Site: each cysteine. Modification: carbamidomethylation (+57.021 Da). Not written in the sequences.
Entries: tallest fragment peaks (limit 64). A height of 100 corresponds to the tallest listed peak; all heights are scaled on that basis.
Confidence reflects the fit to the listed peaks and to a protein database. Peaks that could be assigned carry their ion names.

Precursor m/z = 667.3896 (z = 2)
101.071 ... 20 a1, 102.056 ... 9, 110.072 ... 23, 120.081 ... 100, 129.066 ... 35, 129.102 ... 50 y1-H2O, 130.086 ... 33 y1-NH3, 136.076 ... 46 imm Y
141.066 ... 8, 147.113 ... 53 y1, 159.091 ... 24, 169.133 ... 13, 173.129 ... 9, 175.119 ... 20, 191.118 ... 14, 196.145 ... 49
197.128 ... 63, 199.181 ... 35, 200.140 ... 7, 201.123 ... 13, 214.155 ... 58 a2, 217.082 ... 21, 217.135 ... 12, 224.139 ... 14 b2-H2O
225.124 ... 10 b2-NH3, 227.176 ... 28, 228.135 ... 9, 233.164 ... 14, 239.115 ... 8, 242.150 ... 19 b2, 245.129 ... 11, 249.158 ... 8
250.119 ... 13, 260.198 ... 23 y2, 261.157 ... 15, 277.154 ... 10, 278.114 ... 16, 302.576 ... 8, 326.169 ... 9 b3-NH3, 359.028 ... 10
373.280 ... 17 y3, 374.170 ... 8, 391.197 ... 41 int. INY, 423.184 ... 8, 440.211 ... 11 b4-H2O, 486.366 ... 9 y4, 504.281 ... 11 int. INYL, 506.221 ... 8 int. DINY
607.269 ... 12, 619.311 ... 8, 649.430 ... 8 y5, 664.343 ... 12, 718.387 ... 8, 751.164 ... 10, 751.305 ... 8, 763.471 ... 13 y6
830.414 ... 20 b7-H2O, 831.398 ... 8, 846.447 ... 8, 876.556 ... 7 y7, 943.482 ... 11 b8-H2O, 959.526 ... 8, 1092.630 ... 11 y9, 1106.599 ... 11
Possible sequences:
* QITDINYLLLK	0.99
Modified residues: none
Explained intensity: 41%
Bonds covered: 8 of 10
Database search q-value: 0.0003
Protein: phenylalanine--tRNA ligase (PF3D7_0109800, Q8I246)
Protein positions: 273-283
Organism: Plasmodium falciparum
Measured neutral mass: 1332.765 Da

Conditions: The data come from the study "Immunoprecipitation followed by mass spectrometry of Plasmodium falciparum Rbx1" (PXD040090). The sample originates from Plasmodium falciparum 3D7. Digested with trypsin. These are HCD spectra acquired on Q Exactive HF.